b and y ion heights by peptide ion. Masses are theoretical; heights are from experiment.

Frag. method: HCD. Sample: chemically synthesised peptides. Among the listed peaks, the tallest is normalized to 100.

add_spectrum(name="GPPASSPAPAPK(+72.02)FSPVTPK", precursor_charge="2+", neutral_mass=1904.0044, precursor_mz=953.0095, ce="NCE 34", peak_list={1240.694: (100, "y11"), 1408.783: (96, "y13"), 1072.604: (91, "y9"), 155.081: (85, "b2"), 244.166: (73, "y2"), 252.134: (56, "b3"), 541.334: (56, "y5"), 323.171: (41, "b4"), 628.366: (31, "y6"), 497.235: (25, "b6"), 345.213: (25, "y3"), 1495.816: (22, "y14"), 1750.937: (22, "y17"), 410.203: (21, "b5"), 775.435: (21, "y7"), 1582.848: (19, "y15"), 536.805: (19, "y9(2+)"), 1311.731: (17, "y12"), 665.325: (16, "b8"), 147.113: (13, "y1"), 833.415: (13, "b10"), 1143.641: (10, "y10"), 620.850: (9, "y11(2+)"), 1653.885: (7, "y16"), 975.551: (5, "y8"), 1364.684: (4, "b14"), 924.499: (4, "y18(2+)"), 1130.584: (4, "b12"), 1277.652: (3, "b13"), 594.288: (3, "b7"), 656.369: (2, "y12(2+)"), 704.895: (2, "y13(2+)"), 572.324: (2, "y10(2+)"), 1661.853: (2, "b17"), 1560.806: (2, "b16"), 762.378: (1, "b9")})

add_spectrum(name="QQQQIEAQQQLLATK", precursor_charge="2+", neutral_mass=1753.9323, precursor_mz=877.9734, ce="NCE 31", peak_list={257.124: (100, "b2"), 1000.579: (64, "y9"), 319.198: (60, "y3"), 248.160: (53, "y2"), 1129.621: (48, "y10"), 385.183: (45, "b3"), 1242.705: (39, "y11"), 147.113: (35, "y1"), 432.282: (22, "y4"), 801.483: (17, "y7"), 545.366: (12, "y5"), 1370.764: (10, "y12"), 826.405: (9, "b7"), 626.326: (9, "b5"), 755.368: (8, "b6"), 1498.822: (8, "y13"), 929.541: (7, "y8"), 673.424: (6, "y6"), 513.242: (6, "b4"), 954.464: (3, "b8"), 1210.581: (3, "b10"), 1436.749: (1, "b12")})

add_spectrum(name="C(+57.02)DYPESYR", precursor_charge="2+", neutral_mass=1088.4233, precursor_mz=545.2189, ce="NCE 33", peak_list={175.119: (100, "y1"), 651.310: (18, "y5"), 338.182: (11, "y2"), 276.065: (7, "b2")})

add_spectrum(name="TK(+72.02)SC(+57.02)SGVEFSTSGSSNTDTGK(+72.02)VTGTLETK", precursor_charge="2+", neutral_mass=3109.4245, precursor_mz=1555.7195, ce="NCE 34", peak_list={749.404: (100, "y7"), 648.356: (43, "y6"), 848.472: (41, "y8"), 1105.610: (30, "y10")})

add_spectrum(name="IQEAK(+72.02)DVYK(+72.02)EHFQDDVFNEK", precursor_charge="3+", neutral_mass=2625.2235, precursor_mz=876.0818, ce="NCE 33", peak_list={242.150: (100, "b2"), 537.267: (48, "y4"), 992.950: (46, "y15(2+)"), 390.198: (44, "y3"), 1141.516: (42, "y9"), 1278.575: (38, "y10"), 371.193: (36, "b3"), 885.902: (35, "y13(2+)"), 935.436: (33, "y14(2+)"), 994.448: (32, "y8"), 636.335: (32, "y5"), 1193.048: (31, "y18(2+)"), 1407.618: (31, "y11"), 276.155: (25, "y2"), 804.370: (22, "y12(2+)"), 1093.008: (22, "y16(2+)"), 147.113: (22, "y1"), 751.362: (22, "y6"), 866.389: (19, "y7"), 1607.734: (18, "y12"), 1128.526: (17, "y17(2+)"), 1770.797: (14, "y13"), 639.791: (14, "y10(2+)"), 442.230: (12, "b4"), 704.312: (5, "y11(2+)"), 1984.892: (4, "y15"), 1176.045: (4, "b18(2+)"), 743.365: (3, "b11(2+)"), 642.346: (3, "b5"), 757.373: (2, "b6")})

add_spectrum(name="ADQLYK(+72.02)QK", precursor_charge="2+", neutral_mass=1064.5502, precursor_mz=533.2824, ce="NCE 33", peak_list={638.351: (100, "y4"), 751.435: (57, "y5"), 475.287: (55, "y3"), 315.130: (42, "b3"), 187.071: (31, "b2"), 275.171: (27, "y2"), 879.493: (15, "y6"), 147.113: (14, "y1"), 440.250: (9, "y6(2+)"), 994.520: (6, "y7"), 428.214: (6, "b4"), 319.679: (5, "y4(2+)"), 591.277: (1, "b5"), 791.393: (1, "b6")})

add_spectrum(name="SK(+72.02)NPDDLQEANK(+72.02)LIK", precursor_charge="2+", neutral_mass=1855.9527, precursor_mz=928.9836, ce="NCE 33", peak_list={288.155: (100, "b2"), 1455.769: (97, "y12"), 402.198: (65, "b3"), 887.520: (41, "y7"), 1128.662: (31, "y9"), 1569.812: (29, "y13"), 758.477: (27, "y6"), 147.113: (25, "y1"), 1015.578: (25, "y8"), 728.388: (21, "y12(2+)"), 260.197: (17, "y2"), 1358.716: (17, "y11"), 573.397: (13, "y4"), 687.440: (11, "y5"), 785.410: (10, "y13(2+)")})